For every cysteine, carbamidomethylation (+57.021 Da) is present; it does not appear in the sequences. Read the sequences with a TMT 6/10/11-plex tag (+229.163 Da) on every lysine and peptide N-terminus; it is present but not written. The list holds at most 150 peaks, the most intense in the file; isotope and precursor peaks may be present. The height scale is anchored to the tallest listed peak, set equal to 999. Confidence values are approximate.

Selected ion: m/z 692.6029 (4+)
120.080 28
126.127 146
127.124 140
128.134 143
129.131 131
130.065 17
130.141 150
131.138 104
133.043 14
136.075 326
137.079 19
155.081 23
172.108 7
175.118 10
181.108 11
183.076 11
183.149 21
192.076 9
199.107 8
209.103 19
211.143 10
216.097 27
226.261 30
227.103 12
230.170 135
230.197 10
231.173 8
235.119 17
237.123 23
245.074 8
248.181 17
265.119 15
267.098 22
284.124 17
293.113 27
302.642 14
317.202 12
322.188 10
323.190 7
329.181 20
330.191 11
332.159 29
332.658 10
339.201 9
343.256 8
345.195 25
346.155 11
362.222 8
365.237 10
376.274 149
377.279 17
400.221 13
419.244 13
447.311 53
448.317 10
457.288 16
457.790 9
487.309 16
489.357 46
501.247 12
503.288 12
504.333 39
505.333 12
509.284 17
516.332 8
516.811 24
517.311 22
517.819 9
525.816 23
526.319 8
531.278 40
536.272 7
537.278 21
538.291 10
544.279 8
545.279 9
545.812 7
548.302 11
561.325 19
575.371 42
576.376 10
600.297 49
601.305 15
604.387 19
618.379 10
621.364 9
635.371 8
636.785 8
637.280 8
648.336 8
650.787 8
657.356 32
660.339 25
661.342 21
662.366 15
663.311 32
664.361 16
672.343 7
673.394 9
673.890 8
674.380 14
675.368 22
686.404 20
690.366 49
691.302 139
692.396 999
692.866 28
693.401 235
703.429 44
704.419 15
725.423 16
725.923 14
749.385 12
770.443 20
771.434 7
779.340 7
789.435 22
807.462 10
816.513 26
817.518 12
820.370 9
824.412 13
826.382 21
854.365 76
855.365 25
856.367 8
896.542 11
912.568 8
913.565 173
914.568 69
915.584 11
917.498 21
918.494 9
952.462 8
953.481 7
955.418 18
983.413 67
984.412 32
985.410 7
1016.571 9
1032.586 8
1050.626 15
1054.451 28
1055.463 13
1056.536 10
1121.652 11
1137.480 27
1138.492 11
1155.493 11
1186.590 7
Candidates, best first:
  DWCYEATYSQLAHPIQQAK [almost certain, 99%]
Cleavages seen: 15 of 18 | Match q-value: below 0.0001 | Protein match: Mitochondrial import inner membrane translocase subunit TIM44 (TIMM44, O43615) | Protein positions: 341-359 | Species: Homo sapiens
Fragment assignments: y1 at 376.274, y2 at 447.311, y3 at 575.371, y4 at 703.429, y5 at 816.513, y6 at 913.565, y6^2 at 457.288, y7 at 1050.626, y7^2 at 525.816, y8 at 1121.652, y11^2 at 725.423, b1 at 345.195, b2 at 531.278, b4 at 854.365, b5 at 983.413, b6 at 1054.451, b7 at 1155.493, y4-17 at 686.404, y6-17 at 896.542, y10-17^2 at 673.394, b7-18 at 1137.480, a1 at 317.202, a2 at 503.288, a3 at 663.311, a5 at 955.418, int. AH-28 at 181.108, int. PI-28 at 183.149, int. AH at 209.103, int. PI at 211.143, int. SQ at 216.097, int. HP at 235.119, int. TY-28 at 237.123, int. TY at 265.119, int. YE at 293.113, int. LAH at 322.188, int. SQL at 329.181, int. PIQ at 339.201, int. SQLA at 400.221, immonium C(cam) at 133.043, immonium Y at 136.075, whole tag at 230.170, reporter ion at 126.127, reporter ion at 127.124, reporter ion at 128.134, reporter ion at 129.131, reporter ion at 130.141, reporter ion at 131.138, immonium Y 13C at 137.079, whole tag 13C at 231.173, y1 13C at 377.279, y2 13C at 448.317, y6^2 13C at 457.790, y7^2 13C at 526.319, y3 13C at 576.376, y10-17^2 13C at 673.890, y11^2 13C at 725.923, y5 13C at 817.518, b4 13C at 855.365, b4 13C2 at 856.367, y6 13C at 914.568, b5 13C at 984.412, b5 13C2 at 985.410, b6 13C at 1055.463, b7-18 13C at 1138.492

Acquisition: Origin (species): Homo sapiens. Experimental condition: strain: SaOS-2; material: osteosarcoma cells; tmt mix: MST4 overexpression and empty vector control, three replicates each. Proteolytic enzyme: trypsin. For these measurements the instrument was Orbitrap Fusion and fragmentation was done by HCD.